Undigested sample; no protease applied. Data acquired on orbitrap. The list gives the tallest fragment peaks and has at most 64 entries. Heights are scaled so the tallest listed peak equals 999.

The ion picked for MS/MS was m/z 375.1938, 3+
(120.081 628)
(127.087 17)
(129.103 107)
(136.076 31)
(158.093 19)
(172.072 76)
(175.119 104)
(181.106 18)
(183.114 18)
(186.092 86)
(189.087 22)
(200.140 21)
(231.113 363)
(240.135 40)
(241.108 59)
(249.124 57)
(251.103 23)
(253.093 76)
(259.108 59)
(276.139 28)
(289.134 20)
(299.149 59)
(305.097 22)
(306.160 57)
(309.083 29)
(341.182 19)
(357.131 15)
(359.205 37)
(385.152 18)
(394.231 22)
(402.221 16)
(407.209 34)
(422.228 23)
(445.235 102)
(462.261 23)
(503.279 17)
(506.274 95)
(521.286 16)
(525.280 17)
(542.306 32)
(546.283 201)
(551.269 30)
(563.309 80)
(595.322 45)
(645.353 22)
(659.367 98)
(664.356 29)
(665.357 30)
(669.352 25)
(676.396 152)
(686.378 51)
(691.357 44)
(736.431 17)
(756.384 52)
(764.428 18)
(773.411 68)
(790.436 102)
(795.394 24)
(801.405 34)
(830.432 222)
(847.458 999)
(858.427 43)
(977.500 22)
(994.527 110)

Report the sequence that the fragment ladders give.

Precursor m/z = 375.1938, charge = 3+, neutral mass = 1122.560 Da.

Reading the y ions from the C-terminus, with water plus a proton (19.018) as the start:
y1 175.119: +156.101 = R
y2 306.160: +131.041 = M
y3 462.261: +156.101 = R
y4 563.309: +101.048 = T
y5 676.396: +113.087 = L/I
y6 790.436: +114.040 = N
y7 847.458: +57.022 = G
y8 994.527: +147.069 = F
Mass difference, last y ion to MH+: 129.04 = E

We match the spectrum to EFGNLTRMR, calculated mass 1122.560 Da. The steps do not tell L from I, so the letters chosen there are not shown by the ladders.

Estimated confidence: high
Fragment ions:
mz,ion
120.081,immonium F
158.093,y1-NH3
172.072,int. GN
175.119,y1
249.124,a2
259.108,b2-H2O
289.134,y2-NH3
306.160,y2
445.235,y3-NH3
462.261,y3
546.283,y4-NH3
563.309,y4
659.367,y5-NH3
676.396,y5
773.411,y6-NH3
790.436,y6
830.432,y7-NH3
847.458,y7
977.500,y8-NH3
994.527,y8